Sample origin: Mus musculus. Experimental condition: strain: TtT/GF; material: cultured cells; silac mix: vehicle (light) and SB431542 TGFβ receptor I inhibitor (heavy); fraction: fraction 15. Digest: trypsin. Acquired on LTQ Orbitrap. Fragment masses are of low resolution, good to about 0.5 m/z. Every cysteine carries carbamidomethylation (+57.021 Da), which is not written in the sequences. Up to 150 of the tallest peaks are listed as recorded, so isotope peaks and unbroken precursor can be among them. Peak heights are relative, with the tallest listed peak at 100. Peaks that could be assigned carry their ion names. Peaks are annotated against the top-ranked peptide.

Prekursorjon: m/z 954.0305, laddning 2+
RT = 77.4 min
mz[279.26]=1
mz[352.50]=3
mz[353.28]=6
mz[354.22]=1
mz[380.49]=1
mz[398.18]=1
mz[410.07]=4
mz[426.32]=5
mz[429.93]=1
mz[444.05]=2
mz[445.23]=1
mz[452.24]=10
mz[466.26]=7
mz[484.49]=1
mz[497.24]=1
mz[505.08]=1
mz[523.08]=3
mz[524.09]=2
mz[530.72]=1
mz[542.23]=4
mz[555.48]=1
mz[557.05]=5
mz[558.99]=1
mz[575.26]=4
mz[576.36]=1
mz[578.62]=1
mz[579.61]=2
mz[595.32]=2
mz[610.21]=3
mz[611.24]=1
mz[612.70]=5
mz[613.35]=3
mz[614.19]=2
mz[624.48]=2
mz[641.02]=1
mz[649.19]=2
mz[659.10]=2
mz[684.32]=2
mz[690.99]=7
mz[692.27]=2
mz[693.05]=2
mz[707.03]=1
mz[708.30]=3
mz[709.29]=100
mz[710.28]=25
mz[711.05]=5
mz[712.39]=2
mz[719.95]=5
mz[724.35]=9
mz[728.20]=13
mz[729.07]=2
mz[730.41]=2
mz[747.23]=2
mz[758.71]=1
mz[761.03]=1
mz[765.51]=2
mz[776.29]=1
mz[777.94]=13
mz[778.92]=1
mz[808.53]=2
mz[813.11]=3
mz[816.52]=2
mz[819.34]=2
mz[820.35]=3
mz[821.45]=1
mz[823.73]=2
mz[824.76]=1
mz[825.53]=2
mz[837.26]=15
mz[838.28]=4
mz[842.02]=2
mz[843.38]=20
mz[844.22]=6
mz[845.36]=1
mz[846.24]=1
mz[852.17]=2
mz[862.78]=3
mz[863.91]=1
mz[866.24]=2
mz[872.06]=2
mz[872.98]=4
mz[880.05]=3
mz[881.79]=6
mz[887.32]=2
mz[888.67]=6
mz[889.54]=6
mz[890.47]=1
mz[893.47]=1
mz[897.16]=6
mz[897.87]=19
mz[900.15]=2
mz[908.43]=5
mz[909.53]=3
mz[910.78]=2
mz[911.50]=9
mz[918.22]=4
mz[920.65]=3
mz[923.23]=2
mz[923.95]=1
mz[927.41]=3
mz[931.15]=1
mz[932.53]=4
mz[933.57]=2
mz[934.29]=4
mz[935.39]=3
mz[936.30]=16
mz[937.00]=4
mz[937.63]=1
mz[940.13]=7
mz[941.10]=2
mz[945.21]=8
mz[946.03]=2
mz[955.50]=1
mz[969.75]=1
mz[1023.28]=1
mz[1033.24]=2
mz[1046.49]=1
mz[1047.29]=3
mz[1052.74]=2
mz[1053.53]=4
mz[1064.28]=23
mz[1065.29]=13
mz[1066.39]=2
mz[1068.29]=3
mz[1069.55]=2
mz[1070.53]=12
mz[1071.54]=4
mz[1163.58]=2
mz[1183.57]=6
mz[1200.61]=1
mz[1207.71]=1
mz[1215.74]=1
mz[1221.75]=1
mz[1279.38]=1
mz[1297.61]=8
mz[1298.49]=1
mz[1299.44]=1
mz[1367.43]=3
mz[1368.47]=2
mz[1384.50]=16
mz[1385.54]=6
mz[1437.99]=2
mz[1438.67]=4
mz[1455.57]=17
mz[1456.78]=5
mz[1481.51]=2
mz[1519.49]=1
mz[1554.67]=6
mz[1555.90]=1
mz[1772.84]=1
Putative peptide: no reliable match